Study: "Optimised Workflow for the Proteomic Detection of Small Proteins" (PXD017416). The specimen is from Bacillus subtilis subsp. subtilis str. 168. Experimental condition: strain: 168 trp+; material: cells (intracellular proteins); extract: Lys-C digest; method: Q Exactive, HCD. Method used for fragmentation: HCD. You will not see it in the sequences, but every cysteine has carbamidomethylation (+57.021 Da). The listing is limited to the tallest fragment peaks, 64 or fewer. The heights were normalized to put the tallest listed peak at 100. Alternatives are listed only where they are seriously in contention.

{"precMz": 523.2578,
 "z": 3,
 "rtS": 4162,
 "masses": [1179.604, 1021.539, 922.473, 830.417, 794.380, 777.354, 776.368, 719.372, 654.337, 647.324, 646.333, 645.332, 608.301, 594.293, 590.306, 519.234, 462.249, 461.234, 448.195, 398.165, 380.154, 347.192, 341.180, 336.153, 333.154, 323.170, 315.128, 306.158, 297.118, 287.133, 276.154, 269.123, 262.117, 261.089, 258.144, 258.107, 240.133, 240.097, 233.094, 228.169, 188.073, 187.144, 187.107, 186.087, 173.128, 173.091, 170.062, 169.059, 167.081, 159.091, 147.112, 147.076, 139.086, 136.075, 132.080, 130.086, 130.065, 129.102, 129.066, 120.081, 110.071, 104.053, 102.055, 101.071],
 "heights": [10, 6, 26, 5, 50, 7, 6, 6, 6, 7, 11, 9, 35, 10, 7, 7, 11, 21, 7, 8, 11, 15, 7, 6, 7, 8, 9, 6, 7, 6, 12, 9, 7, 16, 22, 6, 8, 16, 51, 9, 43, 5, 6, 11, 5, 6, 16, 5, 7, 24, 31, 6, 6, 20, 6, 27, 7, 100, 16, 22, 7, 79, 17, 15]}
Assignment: MEQGTVKWFNAEK
Match confidence: 0.99
Calculated monoisotopic mass: 1566.7501 Da; Precursor mass error: +1.0 ppm; Share of listed intensity explained: 74%; Source protein: Cold shock protein CspC (cspC, P39158); Location: 1-13; Protein's organism: Bacillus subtilis
Labelled peaks:
147.112 y1 +K
276.154 y2 +E
347.192 y3 +A
461.234 y4 +N
608.301 y5 +F
794.380 y6 +W
922.473 y7 +K
1021.539 y8 +V
1179.604 y10 +GT
590.306 y10^2
654.337 y11^2 +Q
261.089 b2 +ME
129.102 y1-H2O
130.086 y1-NH3
258.144 y2-H2O
776.368 y6-H2O
777.354 y6-NH3
645.332 y11-H2O^2
233.094 a2
186.087 QG internal
228.169 VK internal
240.097 EQ-H2O internal
258.107 EQ internal
262.117 FN internal
269.123 QGT-H2O internal
287.133 QGT internal
297.118 EQG-H2O internal
315.128 EQG internal
333.154 FNA internal
448.195 WFN internal
462.249 KWF internal
519.234 WFNA internal
101.071 Imm-Q
102.055 Imm-E
104.053 Imm-M
120.081 Imm-F
159.091 Imm-W